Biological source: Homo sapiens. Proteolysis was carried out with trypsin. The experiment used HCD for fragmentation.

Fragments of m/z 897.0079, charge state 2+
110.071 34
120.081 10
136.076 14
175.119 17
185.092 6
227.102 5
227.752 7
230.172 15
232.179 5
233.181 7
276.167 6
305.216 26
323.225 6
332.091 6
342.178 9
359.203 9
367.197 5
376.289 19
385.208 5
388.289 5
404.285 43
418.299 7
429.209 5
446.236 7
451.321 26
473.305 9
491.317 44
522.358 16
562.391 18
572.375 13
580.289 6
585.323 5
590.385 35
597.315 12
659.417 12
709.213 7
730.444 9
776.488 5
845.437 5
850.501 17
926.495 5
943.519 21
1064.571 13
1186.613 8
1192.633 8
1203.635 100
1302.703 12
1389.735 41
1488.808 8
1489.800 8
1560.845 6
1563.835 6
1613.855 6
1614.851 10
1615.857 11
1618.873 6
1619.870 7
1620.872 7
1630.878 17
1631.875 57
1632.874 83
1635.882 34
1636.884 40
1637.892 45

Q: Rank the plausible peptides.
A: (+304.21)-VSVPYPSSLLSPSR
Estimated probability: 99%

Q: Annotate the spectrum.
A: 136.076 imm(Y); 175.119 y1; 185.092 internal PS; 305.216 tag ion; 342.178 y3-17; 359.203 y3; 376.289 a1; 385.208 internal PSSL; 404.285 b1; 429.209 y4-17; 446.236 y4; 473.305 b2-18; 491.317 b2; 562.391 a3; 572.375 b3-18; 585.323 internal PSSLLS; 590.385 b3; 850.501 b5; 926.495 y9-17; 943.519 y9; 1186.613 y11-17; 1203.635 y11; 1302.703 y12; 1389.735 y13

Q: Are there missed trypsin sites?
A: None.

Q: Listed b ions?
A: b1, b2, b3 and b5.

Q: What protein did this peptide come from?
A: Peroxynitrite isomerase THAP4 (THAP4, Q8WY91), residues 400 to 413.